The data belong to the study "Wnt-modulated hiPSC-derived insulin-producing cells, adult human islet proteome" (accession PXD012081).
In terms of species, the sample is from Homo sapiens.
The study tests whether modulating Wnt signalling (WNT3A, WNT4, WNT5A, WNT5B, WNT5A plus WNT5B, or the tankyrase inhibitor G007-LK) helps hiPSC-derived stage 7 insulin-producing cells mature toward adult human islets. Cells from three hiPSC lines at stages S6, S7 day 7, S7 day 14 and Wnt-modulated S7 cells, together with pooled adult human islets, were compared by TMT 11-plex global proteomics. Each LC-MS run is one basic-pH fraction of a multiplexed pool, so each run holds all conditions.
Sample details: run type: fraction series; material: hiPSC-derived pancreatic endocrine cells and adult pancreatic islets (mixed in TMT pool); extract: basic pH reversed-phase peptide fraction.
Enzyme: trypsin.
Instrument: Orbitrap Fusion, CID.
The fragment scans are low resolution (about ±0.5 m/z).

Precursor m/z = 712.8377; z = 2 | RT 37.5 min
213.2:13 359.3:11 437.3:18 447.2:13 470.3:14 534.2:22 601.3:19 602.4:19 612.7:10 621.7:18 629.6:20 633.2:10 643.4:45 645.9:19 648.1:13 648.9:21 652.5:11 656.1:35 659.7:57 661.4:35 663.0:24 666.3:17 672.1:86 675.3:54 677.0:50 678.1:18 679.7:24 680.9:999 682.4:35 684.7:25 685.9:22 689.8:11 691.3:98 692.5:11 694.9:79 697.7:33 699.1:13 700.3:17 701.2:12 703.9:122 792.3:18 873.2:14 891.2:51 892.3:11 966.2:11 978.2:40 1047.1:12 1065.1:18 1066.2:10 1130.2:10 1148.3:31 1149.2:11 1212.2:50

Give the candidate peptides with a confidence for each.
  [TMT6plex]-EANFTVSSM[Oxidation]HG (99%)

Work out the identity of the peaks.
703.9 (parent-H2O++) | 691.3 (b(4)) | 675.3 (b(10)++) | 891.2 (b(6)) | 1212.2 (b(9)) | 663.0 (a(4)) | 892.3 (b(6) 13C)